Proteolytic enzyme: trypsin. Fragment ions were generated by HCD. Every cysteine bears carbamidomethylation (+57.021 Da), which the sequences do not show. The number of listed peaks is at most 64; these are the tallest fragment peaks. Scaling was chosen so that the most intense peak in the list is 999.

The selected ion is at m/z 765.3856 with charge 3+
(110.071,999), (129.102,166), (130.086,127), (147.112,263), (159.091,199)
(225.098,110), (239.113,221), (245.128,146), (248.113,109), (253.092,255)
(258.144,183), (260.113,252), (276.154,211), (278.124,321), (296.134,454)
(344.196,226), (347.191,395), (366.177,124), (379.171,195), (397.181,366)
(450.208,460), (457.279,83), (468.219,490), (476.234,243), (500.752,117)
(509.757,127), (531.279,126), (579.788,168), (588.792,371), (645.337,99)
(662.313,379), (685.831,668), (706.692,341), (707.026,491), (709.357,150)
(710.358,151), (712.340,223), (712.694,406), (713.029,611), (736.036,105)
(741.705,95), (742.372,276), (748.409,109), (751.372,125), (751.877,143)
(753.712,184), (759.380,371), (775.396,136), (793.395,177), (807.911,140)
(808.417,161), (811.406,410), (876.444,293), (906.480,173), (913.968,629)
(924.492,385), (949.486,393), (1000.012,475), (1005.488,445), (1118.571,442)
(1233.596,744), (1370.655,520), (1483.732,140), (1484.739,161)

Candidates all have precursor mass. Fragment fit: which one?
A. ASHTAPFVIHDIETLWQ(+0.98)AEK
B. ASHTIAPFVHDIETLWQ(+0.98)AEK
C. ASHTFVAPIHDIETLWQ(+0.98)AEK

The answer is ASHTAPFVIHDIETLWQ(+0.98)AEK, option A. Matching the b and y ions to the spectrum gives 26 for A, 20 for B and 23 for C.

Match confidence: 99%
Fragment annotation:
- Imm-H, 110.071
- y1-H2O+, 129.102
- y1-NH3+, 130.086
- y1+, 147.112
- Imm-W, 159.091
- internal-SH, 225.098
- internal-HT, 239.113
- internal-PF, 245.128
- internal-HD, 253.092
- y2-H2O+, 258.144
- y2+, 276.154
- b3-H2O+, 278.124
- b3+, 296.134
- internal-PFV, 344.196
- y3+, 347.191
- internal-IHD, 366.177
- b4-H2O+, 379.171
- b4+, 397.181
- b5-H2O+, 450.208
- internal-PFVI, 457.279
- b5+, 468.219
- y4+, 476.234
- b10++, 531.279
- b11-H2O++, 579.788
- b11++, 588.792
- b12++, 645.337
- y5+, 662.313
- y11++, 685.831
- b7+, 712.340
- y18+++, 712.694
- y18+++ isotope, 713.029
- y19+++, 741.705
- y12++, 742.372
- b14-H2O++, 751.372
- b14-H2O++ isotope, 751.877
- precursor-H2O+++, 759.380
- y6+, 775.396
- b8-H2O+, 793.395
- b15-H2O++, 807.911
- b15-H2O++ isotope, 808.417
- b8+, 811.406
- y7+, 876.444
- b9-H2O+, 906.480
- y15++, 913.968
- b9+, 924.492
- y16++, 949.486
- y17++, 1000.012
- y8+, 1005.488
- y9+, 1118.571
- y10+, 1233.596
- y11+, 1370.655
- y12+, 1483.732
- y12+ isotope, 1484.739